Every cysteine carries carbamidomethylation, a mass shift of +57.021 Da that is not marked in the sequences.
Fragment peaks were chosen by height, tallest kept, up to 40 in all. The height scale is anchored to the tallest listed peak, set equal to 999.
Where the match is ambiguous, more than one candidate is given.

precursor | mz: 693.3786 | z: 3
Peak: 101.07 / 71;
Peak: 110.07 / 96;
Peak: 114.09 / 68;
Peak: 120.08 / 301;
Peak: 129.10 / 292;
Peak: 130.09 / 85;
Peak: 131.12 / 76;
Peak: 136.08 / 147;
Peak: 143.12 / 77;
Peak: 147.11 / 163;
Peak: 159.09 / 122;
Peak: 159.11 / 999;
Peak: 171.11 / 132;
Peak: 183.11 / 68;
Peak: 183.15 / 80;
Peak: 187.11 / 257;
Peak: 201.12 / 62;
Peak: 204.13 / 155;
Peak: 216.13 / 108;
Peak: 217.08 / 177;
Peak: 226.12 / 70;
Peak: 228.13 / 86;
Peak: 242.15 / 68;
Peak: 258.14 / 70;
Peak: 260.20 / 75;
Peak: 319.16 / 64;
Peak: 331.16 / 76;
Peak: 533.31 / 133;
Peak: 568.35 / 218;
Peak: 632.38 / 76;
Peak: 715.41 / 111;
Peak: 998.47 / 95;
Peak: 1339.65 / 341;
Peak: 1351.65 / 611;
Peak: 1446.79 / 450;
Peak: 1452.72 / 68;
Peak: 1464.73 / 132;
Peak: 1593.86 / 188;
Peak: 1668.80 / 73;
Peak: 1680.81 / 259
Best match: LNSAVFPGAQGGPLMHVIAAK
Confidence: 0.60
Other contenders: none found
Ions assigned:
101.07,immonium Q
110.07,immonium H
120.08,immonium F
129.10,y1-H2O
130.09,y1-NH3
147.11,y1
201.12,y2-NH3
226.12,PGA internal
228.13,b2
258.14,SAV internal
1446.79,y15
1593.86,y16

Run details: The proteins had been digested by trypsin. Processing: isotope clusters collapsed and converted to charge 1; other peaks left as measured.